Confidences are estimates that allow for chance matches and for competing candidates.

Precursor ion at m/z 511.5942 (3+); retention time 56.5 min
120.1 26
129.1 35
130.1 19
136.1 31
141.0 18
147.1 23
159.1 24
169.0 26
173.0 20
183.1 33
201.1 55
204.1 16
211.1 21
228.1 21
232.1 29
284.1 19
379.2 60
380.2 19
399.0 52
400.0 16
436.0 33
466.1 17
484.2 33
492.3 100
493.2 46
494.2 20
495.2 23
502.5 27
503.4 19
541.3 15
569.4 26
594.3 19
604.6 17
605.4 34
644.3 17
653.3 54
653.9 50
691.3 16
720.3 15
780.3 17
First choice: LNPAYGHWVGSFGK (confident)
Monoisotopic mass: 1531.7572 Da | Intensity explained: 35% | Bonds covered: 8 of 13 | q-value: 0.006 | From protein: Neurexin-4 (A0A913WRN9) | Position in protein: 541-554 | Observed mass: 1531.761 Da
Fragment assignments: 147.1: y1, 204.1: y2, 495.2: y5, 594.3: y6, 780.3: y7, 569.4: y10 2+, 604.6: y11 2+, 653.3: y12 2+, 436.0: y12 3+, 228.1: b2, 129.1: y1-H2O, 211.1: b2-NH3, 541.3: b5-H2O, 120.1: immonium F, 136.1: immonium Y, 159.1: immonium W

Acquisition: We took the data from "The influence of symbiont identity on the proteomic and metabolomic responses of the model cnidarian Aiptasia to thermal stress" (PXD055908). The sample is from Exaiptasia diaphana. Experimental condition: material: host tissue fraction (symbionts removed). Protease used: trypsin. Peptides were fragmented with HCD and the spectra were recorded on Orbitrap Fusion Lumos. Expect fragment mass errors of up to 0.5 m/z.